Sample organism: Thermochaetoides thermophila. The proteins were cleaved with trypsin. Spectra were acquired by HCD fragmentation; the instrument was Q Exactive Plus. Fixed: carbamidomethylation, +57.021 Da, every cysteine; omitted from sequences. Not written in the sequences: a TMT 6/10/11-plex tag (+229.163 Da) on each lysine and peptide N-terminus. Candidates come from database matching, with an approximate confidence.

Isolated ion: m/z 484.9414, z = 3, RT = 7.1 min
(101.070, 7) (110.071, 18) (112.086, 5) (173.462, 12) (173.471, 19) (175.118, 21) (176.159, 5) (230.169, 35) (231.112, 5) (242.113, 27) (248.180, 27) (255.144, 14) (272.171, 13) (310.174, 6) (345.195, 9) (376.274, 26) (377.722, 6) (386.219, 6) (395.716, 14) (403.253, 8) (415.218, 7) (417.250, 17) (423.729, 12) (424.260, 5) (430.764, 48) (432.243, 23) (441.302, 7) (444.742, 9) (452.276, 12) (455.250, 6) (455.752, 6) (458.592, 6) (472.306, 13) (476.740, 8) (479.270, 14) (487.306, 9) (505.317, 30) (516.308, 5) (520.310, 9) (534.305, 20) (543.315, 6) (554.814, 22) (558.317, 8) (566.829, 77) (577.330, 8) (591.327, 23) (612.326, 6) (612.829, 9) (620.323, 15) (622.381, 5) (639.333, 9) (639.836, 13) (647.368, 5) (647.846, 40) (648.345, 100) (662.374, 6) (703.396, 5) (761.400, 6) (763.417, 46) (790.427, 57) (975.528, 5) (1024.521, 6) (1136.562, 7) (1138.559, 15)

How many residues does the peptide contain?
A total of 8 residues.

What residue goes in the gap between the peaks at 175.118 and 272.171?
A residue mass of 97.053, that of proline (P), matches the observed gap of 97.053.

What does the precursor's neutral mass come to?
That works out to 1451.802 Da: (m/z − 1.00728) × 3.

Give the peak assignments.
* 175.12 = y_1+ +R
* 272.17 = y_2+ +P
* 620.32 = y_5+ +PHN
* 554.81 = y_7++ +MK
* 345.20 = b_1+ +D
* 417.25 = b_3++ +MK
* 534.31 = b_5++ +PH
* 591.33 = b_6++ +N
* 255.14 = y_2-NH3+
* 479.27 = parent-NH3+++
* 110.07 = imm. H
* 112.09 = imm. R-NH3
* 230.17 = tag ion

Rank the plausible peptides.
DMKPHNPR, 95%

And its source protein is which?
cyclin-dependent kinase (CTHT_0036610, G0S7K2, Chaetomium thermophilum), residues 115 to 122.

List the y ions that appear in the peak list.
y1, y2, y5 and y7.